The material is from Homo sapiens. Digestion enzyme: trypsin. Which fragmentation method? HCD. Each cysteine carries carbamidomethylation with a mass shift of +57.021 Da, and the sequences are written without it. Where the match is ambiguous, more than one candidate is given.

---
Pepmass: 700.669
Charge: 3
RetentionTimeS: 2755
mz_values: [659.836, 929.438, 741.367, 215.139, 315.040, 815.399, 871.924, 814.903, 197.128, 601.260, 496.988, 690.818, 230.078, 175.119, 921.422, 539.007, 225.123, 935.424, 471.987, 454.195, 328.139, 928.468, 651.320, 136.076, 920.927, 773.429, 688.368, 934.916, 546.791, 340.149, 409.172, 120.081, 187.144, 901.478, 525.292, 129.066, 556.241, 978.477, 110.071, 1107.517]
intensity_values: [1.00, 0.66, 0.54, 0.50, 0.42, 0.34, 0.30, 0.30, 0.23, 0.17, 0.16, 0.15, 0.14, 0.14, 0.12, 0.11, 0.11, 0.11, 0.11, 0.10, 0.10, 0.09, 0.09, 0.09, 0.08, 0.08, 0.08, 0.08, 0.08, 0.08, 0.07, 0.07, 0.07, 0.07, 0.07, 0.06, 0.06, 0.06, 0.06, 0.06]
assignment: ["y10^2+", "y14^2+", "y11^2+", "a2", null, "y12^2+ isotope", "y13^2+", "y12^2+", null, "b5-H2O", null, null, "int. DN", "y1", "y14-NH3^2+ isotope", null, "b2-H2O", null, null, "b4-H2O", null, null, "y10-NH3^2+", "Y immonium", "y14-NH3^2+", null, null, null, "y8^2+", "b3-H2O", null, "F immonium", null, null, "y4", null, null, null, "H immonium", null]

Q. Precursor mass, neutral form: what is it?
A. 2098.985 Da, found by subtracting 1.00728 from the m/z and multiplying the difference by 3.

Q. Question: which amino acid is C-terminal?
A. R, arginine.

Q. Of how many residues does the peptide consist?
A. The peptide is 16 residues long.

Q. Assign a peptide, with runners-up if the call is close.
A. EIDNFYPERFTYHNVR 0.99